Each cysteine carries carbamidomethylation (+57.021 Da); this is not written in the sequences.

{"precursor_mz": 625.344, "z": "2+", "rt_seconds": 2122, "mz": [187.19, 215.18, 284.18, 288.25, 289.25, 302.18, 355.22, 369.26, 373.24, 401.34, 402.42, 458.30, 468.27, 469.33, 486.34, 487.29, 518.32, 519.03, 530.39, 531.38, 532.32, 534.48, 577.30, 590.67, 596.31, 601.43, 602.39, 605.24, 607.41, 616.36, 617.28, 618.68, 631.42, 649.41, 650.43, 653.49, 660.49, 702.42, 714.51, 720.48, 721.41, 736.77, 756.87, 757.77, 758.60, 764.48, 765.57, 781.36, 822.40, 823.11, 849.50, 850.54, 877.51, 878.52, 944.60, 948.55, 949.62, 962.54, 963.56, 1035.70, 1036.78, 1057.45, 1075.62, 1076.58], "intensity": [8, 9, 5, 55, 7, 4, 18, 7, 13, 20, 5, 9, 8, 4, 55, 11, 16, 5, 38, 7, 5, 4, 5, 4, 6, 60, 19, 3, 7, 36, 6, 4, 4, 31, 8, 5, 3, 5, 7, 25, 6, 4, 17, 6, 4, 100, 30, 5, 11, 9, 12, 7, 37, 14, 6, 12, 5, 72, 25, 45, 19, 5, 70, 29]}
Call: DVSALYAELIR (0.99)
Chemical formula: C56H92N14O18
Explained intensity: 87%
Backbone bonds with an ion: 9 of 10
Species: Eubacterium limosum
Precursor neutral mass: 1248.673 Da
Order not shown by the fragments: D1-V2
Assignments:
- 187.19: a2
- 215.18: b2
- 284.18: b3-H2O
- 288.25: y2
- 302.18: b3
- 355.22: b4-H2O
- 373.24: b4
- 401.34: y3
- 402.42: y3 iso1
- 458.30: a5
- 468.27: b5-H2O
- 486.34: b5
- 487.29: b5 iso1
- 518.32: y9++
- 530.39: y4
- 531.38: y4 iso1
- 601.43: y5
- 602.39: y5 iso1
- 616.36: parent-H2O++
- 631.42: b6-H2O
- 649.41: b6
- 650.43: b6 iso1
- 702.42: b7-H2O
- 720.48: b7
- 721.41: b7 iso1
- 764.48: y6
- 765.57: y6 iso1
- 849.50: b8
- 850.54: b8 iso1
- 877.51: y7
- 878.52: y7 iso1
- 944.60: b9-H2O
- 948.55: y8
- 949.62: y8 iso1
- 962.54: b9
- 963.56: b9 iso1
- 1035.70: y9
- 1036.78: y9 iso1
- 1075.62: b10
- 1076.58: b10 iso1

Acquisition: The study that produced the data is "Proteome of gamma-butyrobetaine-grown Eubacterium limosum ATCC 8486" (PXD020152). The sample under study is from Eubacterium limosum. Sample details: strain: ATCC 8486; genome: CP019962.1; material: cells; treatment: gamma-butyrobetaine as growth substrate; dose: 50 mM; medium: defined anaerobic low salt medium. Protein digestion was performed with trypsin. The mass spectrometer used for acquisition was Orbitrap Fusion. Fragment tolerance: 0.5 m/z.